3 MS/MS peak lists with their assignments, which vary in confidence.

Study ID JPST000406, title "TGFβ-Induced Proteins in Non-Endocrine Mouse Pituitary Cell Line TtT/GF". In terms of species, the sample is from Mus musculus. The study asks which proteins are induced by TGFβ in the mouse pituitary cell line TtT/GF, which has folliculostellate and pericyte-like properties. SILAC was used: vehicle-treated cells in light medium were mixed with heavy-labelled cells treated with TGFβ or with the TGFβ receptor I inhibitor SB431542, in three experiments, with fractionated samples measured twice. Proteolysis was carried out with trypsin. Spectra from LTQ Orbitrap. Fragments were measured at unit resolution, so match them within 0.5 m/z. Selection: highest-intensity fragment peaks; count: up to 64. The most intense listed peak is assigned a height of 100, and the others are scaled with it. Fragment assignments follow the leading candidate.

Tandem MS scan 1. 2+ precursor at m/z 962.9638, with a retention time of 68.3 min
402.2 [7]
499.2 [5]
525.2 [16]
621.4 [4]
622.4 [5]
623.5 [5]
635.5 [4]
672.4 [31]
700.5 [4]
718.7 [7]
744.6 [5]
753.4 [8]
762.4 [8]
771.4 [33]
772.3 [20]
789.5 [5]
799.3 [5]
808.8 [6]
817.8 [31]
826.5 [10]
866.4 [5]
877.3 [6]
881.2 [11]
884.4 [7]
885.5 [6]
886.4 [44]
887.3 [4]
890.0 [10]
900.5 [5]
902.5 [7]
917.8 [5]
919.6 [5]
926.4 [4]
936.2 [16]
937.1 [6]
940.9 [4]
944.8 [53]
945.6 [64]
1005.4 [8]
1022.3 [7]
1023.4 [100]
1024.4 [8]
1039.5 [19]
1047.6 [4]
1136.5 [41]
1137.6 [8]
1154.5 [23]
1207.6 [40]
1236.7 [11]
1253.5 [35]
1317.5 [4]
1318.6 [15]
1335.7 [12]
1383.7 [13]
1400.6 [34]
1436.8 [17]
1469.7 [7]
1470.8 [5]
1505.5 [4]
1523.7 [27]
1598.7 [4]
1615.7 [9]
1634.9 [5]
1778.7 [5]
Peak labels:
525.2: y4
672.4: y5 +F
771.4: y6 +V
886.4: y7 +D
1023.4: y8 +H
1136.5: y9 +I
1207.6: y10 +A
1335.7: y11 +Q
1436.8: y12 +T
1523.7: y13 +S
762.4: y13^2
826.5: y14^2 +Q
402.2: b3 +C(cam)LQ
789.5: b7
902.5: b8 +I
1039.5: b9 +H
1154.5: b10 +D
1253.5: b11 +V
1400.6: b12 +F
1615.7: b14 +SQ
1778.7: b15 +Y
890.0: b15^2
1005.4: y8-H2O
1318.6: y11-NH3
1634.9: y14-NH3
884.4: b8-H2O
1236.7: b11-NH3
1383.7: b12-NH3
1469.7: b13-H2O
1598.7: b14-NH3
887.3: y7+i
1024.4: y8+i
1137.6: y9+i
1470.8: b13-H2O+i
Candidates:
  C(cam)LQSTQAIHDVFSQYK (99%)
Monoisotopic mass: 1923.9149 Da; Share of listed intensity explained: 66%; Backbone bonds with an ion: 13 of 15; Taxon: Mus musculus

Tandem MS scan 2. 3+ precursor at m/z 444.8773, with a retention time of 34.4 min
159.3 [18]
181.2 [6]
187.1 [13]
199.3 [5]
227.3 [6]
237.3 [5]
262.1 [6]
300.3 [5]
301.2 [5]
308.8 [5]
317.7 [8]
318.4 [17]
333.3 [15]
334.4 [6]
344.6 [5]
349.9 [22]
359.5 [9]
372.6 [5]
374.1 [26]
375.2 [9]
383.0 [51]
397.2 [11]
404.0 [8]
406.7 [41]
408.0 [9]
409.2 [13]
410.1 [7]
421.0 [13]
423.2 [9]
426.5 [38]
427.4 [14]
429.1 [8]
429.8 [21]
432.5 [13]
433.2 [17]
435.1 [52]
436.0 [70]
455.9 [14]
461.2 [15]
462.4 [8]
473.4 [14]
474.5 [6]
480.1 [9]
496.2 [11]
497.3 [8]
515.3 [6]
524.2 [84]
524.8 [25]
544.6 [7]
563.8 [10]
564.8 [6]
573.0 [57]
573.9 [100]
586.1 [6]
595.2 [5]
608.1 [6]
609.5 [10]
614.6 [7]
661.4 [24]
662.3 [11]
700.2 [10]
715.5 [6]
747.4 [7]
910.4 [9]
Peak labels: no assignments
Candidates: no reliable match

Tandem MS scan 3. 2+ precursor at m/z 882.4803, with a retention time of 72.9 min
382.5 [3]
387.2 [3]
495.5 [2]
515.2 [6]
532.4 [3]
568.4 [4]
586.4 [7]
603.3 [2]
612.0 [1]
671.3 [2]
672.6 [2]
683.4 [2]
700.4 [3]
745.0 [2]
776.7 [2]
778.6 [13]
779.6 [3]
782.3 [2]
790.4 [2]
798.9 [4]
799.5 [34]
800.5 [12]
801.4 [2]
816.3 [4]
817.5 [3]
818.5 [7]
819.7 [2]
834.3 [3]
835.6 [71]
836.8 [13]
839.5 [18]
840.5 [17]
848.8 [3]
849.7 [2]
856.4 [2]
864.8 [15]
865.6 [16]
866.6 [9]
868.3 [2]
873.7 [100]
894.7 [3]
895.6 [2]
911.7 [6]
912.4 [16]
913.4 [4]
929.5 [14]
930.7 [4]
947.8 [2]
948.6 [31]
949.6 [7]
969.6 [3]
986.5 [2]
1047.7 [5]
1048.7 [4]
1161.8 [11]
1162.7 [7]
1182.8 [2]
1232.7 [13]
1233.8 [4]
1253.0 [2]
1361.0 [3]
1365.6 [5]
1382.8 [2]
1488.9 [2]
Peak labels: no assignments
Candidates: unidentified